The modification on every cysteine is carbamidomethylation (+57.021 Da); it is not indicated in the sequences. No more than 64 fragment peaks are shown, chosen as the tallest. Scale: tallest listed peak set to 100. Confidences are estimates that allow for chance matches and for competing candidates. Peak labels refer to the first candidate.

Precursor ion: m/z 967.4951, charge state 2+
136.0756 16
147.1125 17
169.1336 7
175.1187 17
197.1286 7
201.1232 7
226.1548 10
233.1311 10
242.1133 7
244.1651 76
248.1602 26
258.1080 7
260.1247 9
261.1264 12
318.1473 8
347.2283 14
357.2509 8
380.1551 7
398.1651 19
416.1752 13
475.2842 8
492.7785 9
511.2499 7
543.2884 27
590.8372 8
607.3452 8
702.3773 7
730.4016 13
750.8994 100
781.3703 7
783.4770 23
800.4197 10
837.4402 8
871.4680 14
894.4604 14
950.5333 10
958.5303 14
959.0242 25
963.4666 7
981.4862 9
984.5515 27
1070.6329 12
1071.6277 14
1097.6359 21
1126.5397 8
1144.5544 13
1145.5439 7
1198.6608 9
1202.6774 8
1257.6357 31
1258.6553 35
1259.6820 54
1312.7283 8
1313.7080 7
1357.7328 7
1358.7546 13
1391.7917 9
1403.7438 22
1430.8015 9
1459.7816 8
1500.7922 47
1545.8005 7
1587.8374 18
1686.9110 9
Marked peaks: 147.11: y(1), 244.17: y(2), 357.25: y(3), 607.35: y(5), 1403.74: y(12), 702.38: y(12)^2+, 1500.79: y(13), 750.90: y(13)^2+, 1587.84: y(14), 260.12: b(3), 226.15: y(2)-18, 242.11: b(3)-18, 416.18: b(5)-18, 136.08: imm. Y
Leading candidate: TGTSSPPSEQELLSYIPK
P(correct): 0.90
Not ruled out: -
Modified residues: none | Formula: C85H136N20O31 | Theoretical neutral mass: 1932.9680 Da | Explained intensity: 35% | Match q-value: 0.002 | Organism: Mus musculus | Neutral mass: 1932.976 Da | Order taken from the database: T1-T3, P7-L13, S14-Y15

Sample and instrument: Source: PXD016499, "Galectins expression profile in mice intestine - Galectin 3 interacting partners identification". This sample is of Mus musculus origin. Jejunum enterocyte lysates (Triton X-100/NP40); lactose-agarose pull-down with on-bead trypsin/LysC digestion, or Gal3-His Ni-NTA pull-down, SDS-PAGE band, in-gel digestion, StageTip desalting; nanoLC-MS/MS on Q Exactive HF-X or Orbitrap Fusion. Experimental condition: strain: C57BL/6; material: jejunum enterocytes. Enzymatic digestion was performed using trypsin. Fragmentation technique: HCD.